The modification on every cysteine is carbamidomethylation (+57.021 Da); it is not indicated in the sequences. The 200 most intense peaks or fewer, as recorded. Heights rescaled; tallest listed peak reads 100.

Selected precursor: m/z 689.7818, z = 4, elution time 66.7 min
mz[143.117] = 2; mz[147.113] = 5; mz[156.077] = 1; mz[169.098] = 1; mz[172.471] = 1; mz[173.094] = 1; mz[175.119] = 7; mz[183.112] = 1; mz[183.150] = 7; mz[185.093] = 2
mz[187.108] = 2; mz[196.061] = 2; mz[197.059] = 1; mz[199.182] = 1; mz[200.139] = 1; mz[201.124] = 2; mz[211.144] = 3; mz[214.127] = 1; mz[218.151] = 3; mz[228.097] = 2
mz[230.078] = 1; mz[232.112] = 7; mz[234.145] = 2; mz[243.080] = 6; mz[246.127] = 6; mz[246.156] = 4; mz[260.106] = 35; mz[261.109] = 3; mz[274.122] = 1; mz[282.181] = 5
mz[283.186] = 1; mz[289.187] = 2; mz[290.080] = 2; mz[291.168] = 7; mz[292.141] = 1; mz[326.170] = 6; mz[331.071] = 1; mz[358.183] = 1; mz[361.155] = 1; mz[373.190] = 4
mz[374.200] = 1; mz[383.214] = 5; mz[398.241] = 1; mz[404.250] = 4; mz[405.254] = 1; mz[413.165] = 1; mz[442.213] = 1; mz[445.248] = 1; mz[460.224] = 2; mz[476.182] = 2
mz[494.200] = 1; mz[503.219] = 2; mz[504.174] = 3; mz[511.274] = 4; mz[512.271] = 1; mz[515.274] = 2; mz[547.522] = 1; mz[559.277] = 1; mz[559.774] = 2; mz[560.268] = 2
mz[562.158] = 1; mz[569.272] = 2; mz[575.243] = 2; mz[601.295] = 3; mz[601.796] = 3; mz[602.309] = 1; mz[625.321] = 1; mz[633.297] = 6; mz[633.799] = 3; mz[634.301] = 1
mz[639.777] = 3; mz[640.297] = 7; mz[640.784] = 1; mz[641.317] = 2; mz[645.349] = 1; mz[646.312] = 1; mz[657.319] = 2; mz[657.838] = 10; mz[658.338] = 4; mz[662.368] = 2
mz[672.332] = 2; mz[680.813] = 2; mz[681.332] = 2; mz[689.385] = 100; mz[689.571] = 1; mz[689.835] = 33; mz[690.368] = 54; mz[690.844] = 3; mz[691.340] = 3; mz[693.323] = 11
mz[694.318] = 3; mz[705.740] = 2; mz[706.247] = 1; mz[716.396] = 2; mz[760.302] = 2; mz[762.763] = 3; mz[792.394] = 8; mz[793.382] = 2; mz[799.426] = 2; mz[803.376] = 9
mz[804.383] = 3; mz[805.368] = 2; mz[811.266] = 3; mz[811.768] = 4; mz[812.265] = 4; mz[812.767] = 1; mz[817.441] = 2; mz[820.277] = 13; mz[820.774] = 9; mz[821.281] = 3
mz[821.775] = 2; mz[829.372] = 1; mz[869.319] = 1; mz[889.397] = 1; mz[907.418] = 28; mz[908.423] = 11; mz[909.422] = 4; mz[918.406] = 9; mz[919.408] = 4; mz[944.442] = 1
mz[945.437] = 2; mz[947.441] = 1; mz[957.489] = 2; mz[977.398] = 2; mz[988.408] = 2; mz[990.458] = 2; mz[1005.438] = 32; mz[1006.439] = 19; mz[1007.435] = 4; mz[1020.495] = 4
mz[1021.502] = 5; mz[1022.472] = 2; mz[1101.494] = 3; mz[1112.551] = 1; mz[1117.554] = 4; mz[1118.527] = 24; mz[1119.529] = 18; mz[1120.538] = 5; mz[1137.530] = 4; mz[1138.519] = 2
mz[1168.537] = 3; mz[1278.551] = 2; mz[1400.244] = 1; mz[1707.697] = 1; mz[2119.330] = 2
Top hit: PGHSDEHTGCCGDNDPIDVCEIGSK
Assignment confidence: confident
Chemical formula: C108H166N34O45S3
Theoretical neutral mass: 2755.0908 Da
Cleavages seen: 14 of 24
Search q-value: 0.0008
Source protein: inorganic diphosphatase (Ppa1, Q499R7)
Position in protein: 146-170
Marked peaks: 907.418 = y8; 820.277 = b15(2+); 693.323 = y6; 908.423 = y8 M+1; 820.774 = b15(2+) M+1; 792.394 = y7; 291.168 = y3; 326.170 = int DPI; 1021.502 = y9 M+1; 147.113 = y1; 1020.495 = y9; 909.422 = y8 M+2; 811.768 = b15-17(2+); 1117.554 = y10; 404.250 = y4; 812.265 = b15-17(2+) M+1; 821.281 = b15(2+) M+2; 504.174 = int DVCE; 811.266 = b15-18(2+); 762.763 = b14(2+); 760.302 = b7; 234.145 = y2; 821.775 = b15(2+) M+3; 705.740 = b13(2+); 812.767 = b15-17(2+) M+2; 494.200 = b5; 706.247 = b13(2+) M+1; 559.277 = y10(2+); 292.141 = b3; 405.254 = y4 M+1

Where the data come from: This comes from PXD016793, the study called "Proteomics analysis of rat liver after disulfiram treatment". The sample originates from Rattus norvegicus. Sample conditions: strain: Sprague-Dawley; material: liver; treatment: disulfiram; dose: 100 mg/kg body weight; medium: standard diet; time: 12 weeks. Protein digestion was performed with trypsin. Run on Q Exactive, fragmented with HCD.